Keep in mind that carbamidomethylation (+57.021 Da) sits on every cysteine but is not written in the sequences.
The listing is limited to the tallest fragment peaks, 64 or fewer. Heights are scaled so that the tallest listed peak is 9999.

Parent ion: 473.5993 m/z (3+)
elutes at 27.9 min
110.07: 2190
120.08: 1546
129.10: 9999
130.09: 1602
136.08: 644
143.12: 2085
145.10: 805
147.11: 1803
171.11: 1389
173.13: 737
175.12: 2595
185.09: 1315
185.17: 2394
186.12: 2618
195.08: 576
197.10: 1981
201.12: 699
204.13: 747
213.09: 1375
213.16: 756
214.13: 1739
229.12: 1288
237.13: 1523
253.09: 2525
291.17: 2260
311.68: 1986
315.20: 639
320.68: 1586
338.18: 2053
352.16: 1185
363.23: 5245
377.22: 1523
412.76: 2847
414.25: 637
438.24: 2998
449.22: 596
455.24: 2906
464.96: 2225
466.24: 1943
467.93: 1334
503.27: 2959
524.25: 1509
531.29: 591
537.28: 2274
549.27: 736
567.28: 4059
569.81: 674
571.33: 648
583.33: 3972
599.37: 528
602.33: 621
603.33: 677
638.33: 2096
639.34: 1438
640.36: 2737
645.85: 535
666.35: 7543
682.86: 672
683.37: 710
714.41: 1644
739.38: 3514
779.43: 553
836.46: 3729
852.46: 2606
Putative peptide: GRPSGKGIVEFSGK, probability 99%
Modifications: none; Molecular formula: C62H103N19O19; Calculated mass: 1417.7678 Da; Mass error: +5.8 ppm; Bonds covered: 10 of 13; Species: Homo sapiens; Precursor neutral mass: 1417.776 Da; Residues whose order the peaks leave open: G1-R2, P3-G5
Assignments: 129.10 y(1)-18; 666.35 y(6); 567.28 y(5); 583.33 b(6); 836.46 y(8); 438.24 y(4); 455.24 b(5); 640.36 b(7); 186.12 y(2)-18; 291.17 y(3); 311.68 b(7)-18^2; 197.10 b(2)-17; 147.11 y(1); 214.13 b(2); 130.09 y(1)-17; 320.68 b(7)^2; 120.08 Imm-F; 377.22 b(8)^2; 467.93 parent-17^3; 204.13 y(2); 549.27 y(5)-18; 603.33 y(12)^2; 779.43 y(7)

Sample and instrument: The sample analysed here came from Homo sapiens. Digested with trypsin. Note that fragmentation was by HCD.